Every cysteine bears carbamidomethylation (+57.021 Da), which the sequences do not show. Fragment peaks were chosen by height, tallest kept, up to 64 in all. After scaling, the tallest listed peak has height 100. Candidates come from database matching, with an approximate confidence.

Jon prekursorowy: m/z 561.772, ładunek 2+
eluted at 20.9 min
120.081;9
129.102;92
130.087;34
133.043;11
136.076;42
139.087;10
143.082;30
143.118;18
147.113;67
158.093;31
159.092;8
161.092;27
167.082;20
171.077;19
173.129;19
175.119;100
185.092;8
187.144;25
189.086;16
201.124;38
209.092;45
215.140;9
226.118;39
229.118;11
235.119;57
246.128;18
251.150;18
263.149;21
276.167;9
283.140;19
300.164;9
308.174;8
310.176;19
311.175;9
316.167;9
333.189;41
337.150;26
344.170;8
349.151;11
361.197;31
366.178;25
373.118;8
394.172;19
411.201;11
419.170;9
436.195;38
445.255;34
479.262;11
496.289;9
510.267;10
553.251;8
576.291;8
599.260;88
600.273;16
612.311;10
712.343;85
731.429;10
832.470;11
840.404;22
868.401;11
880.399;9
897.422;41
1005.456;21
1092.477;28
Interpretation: KN[Ammonia-loss]GQLYCTR
Certainty: moderate, 70%
Assignments:
- 133.043: immonium C(cam)
- 136.076: immonium Y
- 158.093: y1-NH3
- 175.119: y1
- 209.092: b2-NH3
- 226.118: b2
- 276.167: y2
- 283.140: b3
- 394.172: b4-NH3
- 411.201: b4
- 419.170: y3-NH3
- 436.195: y3
- 553.251: p-NH3^2
- 599.260: y4
- 712.343: y5
- 840.404: y6
- 880.399: y7-NH3
- 897.422: y7

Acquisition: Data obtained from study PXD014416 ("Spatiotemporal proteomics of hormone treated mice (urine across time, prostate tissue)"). The sample was taken from Mus musculus. The digestion used trypsin. Mass spectrometer: Q Exactive. Fragmentation method: HCD.